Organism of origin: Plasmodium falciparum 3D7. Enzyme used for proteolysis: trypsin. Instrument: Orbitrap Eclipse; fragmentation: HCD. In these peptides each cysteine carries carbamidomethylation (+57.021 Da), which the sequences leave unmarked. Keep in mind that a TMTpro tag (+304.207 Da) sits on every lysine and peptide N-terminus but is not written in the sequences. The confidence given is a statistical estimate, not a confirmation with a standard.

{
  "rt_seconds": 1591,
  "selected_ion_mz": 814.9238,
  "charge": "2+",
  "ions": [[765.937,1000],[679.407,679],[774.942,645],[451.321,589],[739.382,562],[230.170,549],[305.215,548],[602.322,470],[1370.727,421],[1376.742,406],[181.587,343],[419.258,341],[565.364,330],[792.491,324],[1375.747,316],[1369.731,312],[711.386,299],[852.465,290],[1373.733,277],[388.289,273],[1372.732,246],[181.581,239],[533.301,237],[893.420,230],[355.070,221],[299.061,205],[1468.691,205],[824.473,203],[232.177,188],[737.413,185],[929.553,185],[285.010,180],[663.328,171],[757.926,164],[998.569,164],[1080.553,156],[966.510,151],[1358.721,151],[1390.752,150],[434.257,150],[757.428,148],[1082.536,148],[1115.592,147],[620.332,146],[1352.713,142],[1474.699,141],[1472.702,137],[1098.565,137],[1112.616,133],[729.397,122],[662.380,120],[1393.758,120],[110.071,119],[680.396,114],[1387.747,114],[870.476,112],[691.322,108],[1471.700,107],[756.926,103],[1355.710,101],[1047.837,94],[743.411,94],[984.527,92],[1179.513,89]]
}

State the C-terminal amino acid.
K = lysine.

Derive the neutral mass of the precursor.
1627.833 Da, i.e. (m/z − 1.00728) × 2.

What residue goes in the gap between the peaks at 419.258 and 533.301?
Subtraction gives 114.043, which matches the residue mass of asparagine (N) (114.043).

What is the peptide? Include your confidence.
NNS(+79.97)HINNK
ID confidence: 99%

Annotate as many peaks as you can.
y_1 = 451.321 | y_2 = 565.364 | y_3 = 679.407 | y_4 = 792.491 | y_5 = 929.553 | b_1 = 419.258 | b_2 = 533.301 | y_3-NH3 = 662.380 | y_6-H3PO4 = 998.569 | y_7-H3PO4 = 1112.616 | b_3-H3PO4 = 602.322 | b_4-H3PO4 = 739.382 | b_5-H3PO4 = 852.465 | b_6-H3PO4 = 966.510 | b_7-H3PO4 = 1080.553 | precursor-H3PO4²⁺ = 765.937 | H immonium = 110.071 | intact tag = 305.215

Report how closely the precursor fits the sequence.
That is an error of +0.1 ppm, since the calculated m/z is 814.9237.

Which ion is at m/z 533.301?
m/z 533.301, ion b_2, the first 2 residues (NN), charge 1+.

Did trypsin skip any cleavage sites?
There are none.

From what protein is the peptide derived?
Uncharacterized protein (PF3D7_1241200, Q8I517), residues 1398 to 1405.